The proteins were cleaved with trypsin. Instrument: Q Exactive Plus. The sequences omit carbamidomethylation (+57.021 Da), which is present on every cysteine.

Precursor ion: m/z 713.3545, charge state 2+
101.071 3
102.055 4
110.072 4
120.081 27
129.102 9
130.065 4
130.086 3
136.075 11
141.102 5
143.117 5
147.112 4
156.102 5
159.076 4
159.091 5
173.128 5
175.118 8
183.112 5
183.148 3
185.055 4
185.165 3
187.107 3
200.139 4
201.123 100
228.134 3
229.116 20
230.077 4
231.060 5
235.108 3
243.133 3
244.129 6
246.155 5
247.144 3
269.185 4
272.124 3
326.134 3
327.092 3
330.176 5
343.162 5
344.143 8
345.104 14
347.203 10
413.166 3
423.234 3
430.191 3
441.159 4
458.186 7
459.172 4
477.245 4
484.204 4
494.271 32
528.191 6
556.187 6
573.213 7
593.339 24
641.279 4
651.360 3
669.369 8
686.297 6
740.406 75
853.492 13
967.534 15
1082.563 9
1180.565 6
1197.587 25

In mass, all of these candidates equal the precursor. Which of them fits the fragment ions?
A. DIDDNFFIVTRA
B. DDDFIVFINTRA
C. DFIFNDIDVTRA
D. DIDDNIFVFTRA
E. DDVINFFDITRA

Best fit: D

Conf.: near certain
Identified fragments: 246.155 -> y2 | 347.203 -> y3 | 494.271 -> y4 | 593.339 -> y5 | 740.406 -> y6 | 853.492 -> y7 | 967.534 -> y8 | 1082.563 -> y9 | 1197.587 -> y10 | 229.116 -> b2 | 344.143 -> b3 | 459.172 -> b4 | 573.213 -> b5 | 686.297 -> b6 | 330.176 -> y3-NH3 | 477.245 -> y4-NH3 | 326.134 -> b3-H2O | 441.159 -> b4-H2O | 556.187 -> b5-NH3 | 201.123 -> a2 | 200.139 -> NI-CO internal | 228.134 -> NI internal | 230.077 -> DN internal | 231.060 -> DD internal | 247.144 -> FV internal | 343.162 -> DNI internal | 345.104 -> DDN internal | 458.186 -> IDDN internal | 120.081 -> imm F